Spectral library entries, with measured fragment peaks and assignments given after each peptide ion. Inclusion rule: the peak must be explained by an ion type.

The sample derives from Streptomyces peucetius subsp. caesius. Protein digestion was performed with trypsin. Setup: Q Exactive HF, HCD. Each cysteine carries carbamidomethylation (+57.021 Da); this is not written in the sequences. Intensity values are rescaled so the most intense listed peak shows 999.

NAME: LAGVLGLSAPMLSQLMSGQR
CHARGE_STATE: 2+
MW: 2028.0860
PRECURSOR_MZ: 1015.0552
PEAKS
157.1340/46 "a2"
175.1194/55 "y1"
185.1285/101 "b2"
228.1340/92 "internal AGV"
242.1504/228 "b3"
270.1816/53 "internal GVL"
313.2234/246 "a4"
341.2195/178 "b4"
447.2289/81 "y4"
483.3306/87 "a6"
511.3253/100 "b6"
578.2742/49 "y5"
819.4078/43 "y7"
906.4478/105 "y8"
1019.5294/58 "y9"
1247.6259/999 "y11"
1318.6649/251 "y12"
1405.6951/504 "y13"
1518.7820/115 "y14"
1575.7983/331 "y15"
1688.8884/140 "y16"
END
ID confidence: confident, 99%

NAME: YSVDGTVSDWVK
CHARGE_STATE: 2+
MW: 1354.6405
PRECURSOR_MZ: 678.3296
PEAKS
129.1023/103 "y1-H2O"
130.0863/70 "y1-NH3"
136.0758/999 "immonium Y"
147.1128/97 "y1"
159.0919/137 "immonium W"
159.1131/206 "internal SV-CO"
169.0977/81 "internal SV-H2O"
187.1076/99 "internal SV"
215.1025/65 "internal VD"
223.1080/492 "a2"
233.0930/220 "b2-H2O"
251.1031/349 "b2"
332.1593/115 "b3-H2O"
389.1426/73 "internal SDW"
432.2624/164 "y3"
634.3192/170 "y5"
733.3810/139 "y6"
891.4613/227 "y8"
988.4687/70 "y9-H2O"
1006.4881/313 "y9"
1105.5529/110 "y10"
1192.5773/63 "y11"
END
ID confidence: confident, 99%

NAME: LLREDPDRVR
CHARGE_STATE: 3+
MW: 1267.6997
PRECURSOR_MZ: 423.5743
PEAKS
112.0874/49 "immonium R-NH3"
158.0925/41 "y1-NH3"
175.1190/226 "y1"
199.1808/33 "a2"
215.6485/235 "y3 2+"
274.1866/31 "y2"
313.1743/142 "y5-NH3 2+"
321.6881/999 "y5 2+"
383.2775/32 "b3"
513.2563/25 "y8-NH3 2+"
514.2659/25 "internal LRED"
528.2887/56 "y4-NH3"
627.3466/495 "b5"
END
ID confidence: confident, 98%